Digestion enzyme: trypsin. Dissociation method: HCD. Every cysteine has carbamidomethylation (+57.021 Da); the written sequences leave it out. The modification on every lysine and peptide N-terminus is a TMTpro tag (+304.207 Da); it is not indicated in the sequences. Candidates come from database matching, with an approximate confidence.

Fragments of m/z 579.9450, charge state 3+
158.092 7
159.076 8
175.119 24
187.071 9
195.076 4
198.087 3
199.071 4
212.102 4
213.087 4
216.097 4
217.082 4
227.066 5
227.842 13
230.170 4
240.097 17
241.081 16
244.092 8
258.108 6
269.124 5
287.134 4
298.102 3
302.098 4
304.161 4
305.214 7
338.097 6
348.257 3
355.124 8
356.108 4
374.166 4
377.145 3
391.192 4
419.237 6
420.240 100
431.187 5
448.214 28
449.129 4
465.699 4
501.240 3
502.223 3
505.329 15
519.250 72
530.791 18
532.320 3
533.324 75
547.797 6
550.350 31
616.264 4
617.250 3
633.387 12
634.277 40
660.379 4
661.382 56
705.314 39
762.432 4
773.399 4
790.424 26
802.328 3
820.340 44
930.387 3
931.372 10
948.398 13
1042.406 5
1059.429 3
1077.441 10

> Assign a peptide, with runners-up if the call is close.
- DLQEQDADAGSER (prob. 0.99)

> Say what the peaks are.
{"y(1)-NH3+": 158.092, "int(DA-CO)": 159.076, "y(1)+": 175.119, "int(DA)": 187.071, "int(SE-H2O)": 199.071, "y(4)-NH3++": 216.097, "int(SE)": 217.082, "int(QE-H2O)": 240.097, "int(QD)": 244.092, "int(QE)": 258.108, "y(2)-NH3+": 287.134, "int(DAD)": 302.098, "y(2)+": 304.161, "whole tag": 305.214, "y(3)-NH3+": 374.166, "y(3)+": 391.192, "b(1)+": 420.240, "y(4)-NH3+": 431.187, "y(4)+": 448.214, "y(9)-H2O++": 465.699, "y(5)-H2O+": 501.240, "y(5)-NH3+": 502.223, "a(2)+": 505.329, "y(5)+": 519.250, "b(2)+": 533.324, "y(6)-H2O+": 616.264, "y(6)-NH3+": 617.250, "a(3)+": 633.387, "y(6)+": 634.277, "b(3)+": 661.382, "y(7)+": 705.314, "a(4)+": 762.432, "b(4)-NH3+": 773.399, "b(4)+": 790.424, "y(8)-H2O+": 802.328, "y(8)+": 820.340, "y(9)-H2O+": 930.387, "y(9)-NH3+": 931.372, "y(9)+": 948.398, "y(10)-H2O+": 1059.429, "y(10)+": 1077.441}

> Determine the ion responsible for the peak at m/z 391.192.
The ion y(3)+ accounts for m/z 391.192: the last 3 residues (SER), charge 1+.

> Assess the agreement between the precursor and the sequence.
Referenced to the computed m/z of 579.9452, the error is -0.3 ppm.